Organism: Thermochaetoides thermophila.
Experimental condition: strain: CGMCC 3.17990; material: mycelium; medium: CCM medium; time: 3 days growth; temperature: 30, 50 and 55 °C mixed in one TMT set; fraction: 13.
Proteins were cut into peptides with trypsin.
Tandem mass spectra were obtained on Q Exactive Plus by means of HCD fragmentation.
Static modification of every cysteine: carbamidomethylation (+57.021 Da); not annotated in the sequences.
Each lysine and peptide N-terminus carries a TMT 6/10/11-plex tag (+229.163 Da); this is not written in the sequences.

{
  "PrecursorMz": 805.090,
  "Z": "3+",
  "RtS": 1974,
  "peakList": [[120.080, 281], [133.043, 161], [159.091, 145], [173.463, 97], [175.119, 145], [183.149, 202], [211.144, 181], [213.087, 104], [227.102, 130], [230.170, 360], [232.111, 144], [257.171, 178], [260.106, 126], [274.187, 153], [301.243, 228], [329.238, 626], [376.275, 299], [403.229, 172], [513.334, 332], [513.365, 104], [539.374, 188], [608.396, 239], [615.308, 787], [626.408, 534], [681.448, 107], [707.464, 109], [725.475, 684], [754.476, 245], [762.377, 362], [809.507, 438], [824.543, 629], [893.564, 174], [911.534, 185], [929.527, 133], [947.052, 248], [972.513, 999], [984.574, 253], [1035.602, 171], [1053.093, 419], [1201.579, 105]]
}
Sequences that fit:
1. VPLSVVCVENDPLFPDEVR | 99%
Modified residues: only the fixed ones; Molecular formula: C105[13C]4H174N25[15N]O33S; Calculated mass: 2412.2562 Da; Intensity explained: 70%; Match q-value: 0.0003; Measured neutral mass: 2412.248 Da; Order not fixed by the main ion series: P2-L3, V8-E9, N10-D11, P12-L13, P15-D16
Fragment ions:
y_1: 175.12
y_2: 274.19
y_3: 403.23
y_5: 615.31
y_6: 762.38
y_8: 972.51
y_10: 1201.58
b_1: 329.24
b_3: 539.37
b_4: 626.41
b_5: 725.48
b_6: 824.54
b_7: 984.57
b_4-H2O: 608.40
b_5-H2O: 707.46
a_1: 301.24
int PL-CO: 183.15
int PL: 211.14
int DP: 213.09
int VC-CO: 232.11
int VC: 260.11
imm(F): 120.08
imm(C(cam)): 133.04
whole tag: 230.17